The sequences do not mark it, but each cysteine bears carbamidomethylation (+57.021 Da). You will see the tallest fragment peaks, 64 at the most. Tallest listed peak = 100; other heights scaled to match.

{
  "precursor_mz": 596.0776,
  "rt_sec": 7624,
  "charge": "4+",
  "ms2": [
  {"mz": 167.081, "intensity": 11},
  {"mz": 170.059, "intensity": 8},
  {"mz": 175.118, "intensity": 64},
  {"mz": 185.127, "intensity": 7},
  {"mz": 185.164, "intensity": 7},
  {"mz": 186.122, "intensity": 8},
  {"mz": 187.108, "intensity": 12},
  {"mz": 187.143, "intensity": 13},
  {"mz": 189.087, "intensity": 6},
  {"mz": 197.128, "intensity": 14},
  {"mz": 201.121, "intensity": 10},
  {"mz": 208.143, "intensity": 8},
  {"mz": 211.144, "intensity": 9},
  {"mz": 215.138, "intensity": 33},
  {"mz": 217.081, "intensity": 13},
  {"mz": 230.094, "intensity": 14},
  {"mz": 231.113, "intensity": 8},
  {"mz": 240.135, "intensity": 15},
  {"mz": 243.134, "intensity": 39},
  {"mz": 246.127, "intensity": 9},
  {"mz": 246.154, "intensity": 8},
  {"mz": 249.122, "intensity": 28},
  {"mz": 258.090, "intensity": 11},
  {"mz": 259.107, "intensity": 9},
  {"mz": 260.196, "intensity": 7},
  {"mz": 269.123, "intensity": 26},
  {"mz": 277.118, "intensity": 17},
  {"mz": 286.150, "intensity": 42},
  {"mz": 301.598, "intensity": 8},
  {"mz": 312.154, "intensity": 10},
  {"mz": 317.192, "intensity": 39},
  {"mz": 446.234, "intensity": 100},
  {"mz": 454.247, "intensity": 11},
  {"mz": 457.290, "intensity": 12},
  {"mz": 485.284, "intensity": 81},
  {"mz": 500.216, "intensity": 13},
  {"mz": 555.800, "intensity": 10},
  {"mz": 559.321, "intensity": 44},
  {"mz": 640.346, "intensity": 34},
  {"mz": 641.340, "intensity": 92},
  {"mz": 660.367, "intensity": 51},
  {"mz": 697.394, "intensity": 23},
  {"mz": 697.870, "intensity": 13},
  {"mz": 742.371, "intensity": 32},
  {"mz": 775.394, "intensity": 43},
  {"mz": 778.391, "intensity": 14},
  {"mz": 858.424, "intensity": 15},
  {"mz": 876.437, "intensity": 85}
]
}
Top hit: ERPKPGWISVEIITDTIEAAR, probability 80%; or ERPKPGWLSVEIITDTIEAAR, probability 15%
The sequence fits with Ile and with Leu.
Neutral mass: 2380.281 Da
Marked peaks, assuming the first:
175.118  y1
187.108  internal SV
187.143  internal IT-CO
189.087  internal TD-CO
197.128  internal IT-H2O
201.121  internal IS
215.138  internal IT
217.081  internal TD
243.134  internal EI
246.154  y2
269.123  b2-NH3
286.150  b2
317.192  y3
446.234  y4
454.247  internal PGWI
559.321  y5
640.346  b11^2
660.367  y6
775.394  y7
858.424  y8-H2O
876.437  y8

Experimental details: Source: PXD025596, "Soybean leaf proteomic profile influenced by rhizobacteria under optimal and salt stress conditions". The analysed material came from Glycine max. Soybean seeds were inoculated with the rhizobacteria Rhizobium sp. SL42, Hydrogenophaga sp. SL48, or both, with or without Bradyrhizobium japonicum, and grown under optimal or 150 mM NaCl conditions. Leaf proteomes were compared between inoculated and control plants to study growth promotion and salt stress responses. Experimental condition: material: leaf; setting: growth chamber, vermiculite; time: 28 days after planting. Protease: trypsin. Mass spectrometer used: Q Exactive HF.